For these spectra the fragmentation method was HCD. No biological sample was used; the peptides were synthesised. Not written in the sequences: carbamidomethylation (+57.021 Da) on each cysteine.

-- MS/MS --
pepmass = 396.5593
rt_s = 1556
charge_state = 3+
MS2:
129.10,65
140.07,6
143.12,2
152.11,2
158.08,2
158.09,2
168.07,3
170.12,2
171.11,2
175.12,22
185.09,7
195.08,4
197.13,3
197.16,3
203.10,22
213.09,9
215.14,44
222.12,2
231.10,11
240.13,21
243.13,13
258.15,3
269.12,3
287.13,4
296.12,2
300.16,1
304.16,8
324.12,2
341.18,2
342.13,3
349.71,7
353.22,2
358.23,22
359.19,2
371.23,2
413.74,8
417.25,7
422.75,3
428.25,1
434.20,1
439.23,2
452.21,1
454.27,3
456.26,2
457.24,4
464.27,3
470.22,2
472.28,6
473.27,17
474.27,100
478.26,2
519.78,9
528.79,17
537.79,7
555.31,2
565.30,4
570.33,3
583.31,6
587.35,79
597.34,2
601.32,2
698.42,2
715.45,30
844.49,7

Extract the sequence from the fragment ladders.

Since the precursor at m/z 396.5593 has charge 3+, its neutral mass is 1186.656 Da.

The y-ion series, read from the C-terminus, with a start of 19.018 (water plus a proton):
y1 175.12: +156.10 = R
y2 304.16: +129.04 = E
y3 417.25: +113.09 = L/I
y4 474.27: +57.02 = G
y5 587.35: +113.08 = L/I
y6 715.45: +128.10 = K
y7 844.49: +129.04 = E
Difference between MH+ and the last y ion: 343.17 = an unread stretch

b series | from N-terminus | start H+ (1.007):
b2 243.13: +242.12 = a gap that could be E + L/I, or K + N
b(n) 601.32: +358.19 = an unread stretch

Between the cleavages of b 243.13 and y 844.49, by the precursor mass: 101.05 = T

Result: (242.12 Da)TEKLGLER, incomplete where a mass is shown. L = Leu or Ile.

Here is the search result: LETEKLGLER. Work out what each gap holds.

242.12 Da is LE, whose residues add up to 242.127.
Total: 1186.656 Da calculated, 1186.656 Da from the precursor.

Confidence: near certain, 99%
Peaks accounted for: {"y4": 474.27, "y5": 587.35, "a2": 215.14, "y6": 715.45, "y1": 175.12, "int ET-28": 203.10, "y6(2+)": 358.23, "int EK-18": 240.13, "y9-18(2+)": 528.79, "y8(2+)": 473.27, "b2": 243.13, "int ET": 231.10, "int ET-18": 213.09, "y7-18(2+)": 413.74, "y2": 304.16, "y7": 844.49, "y3": 417.25, "y6-17(2+)": 349.71, "y9(2+)": 537.79, "int TEKL": 472.28, "b5-18": 583.31, "y2-17": 287.13, "y4-17": 457.24, "y7(2+)": 422.75, "int EK": 258.15, "y5-17": 570.33, "y8-18(2+)": 464.27, "int EKL": 371.23, "int LG": 171.11, "int EKL-18": 353.22, "y6-17": 698.42, "y1-17": 158.09, "b5": 601.32, "int LG-28": 143.12, "y4-18": 456.26, "int GLE": 300.16, "int EKLG": 428.25}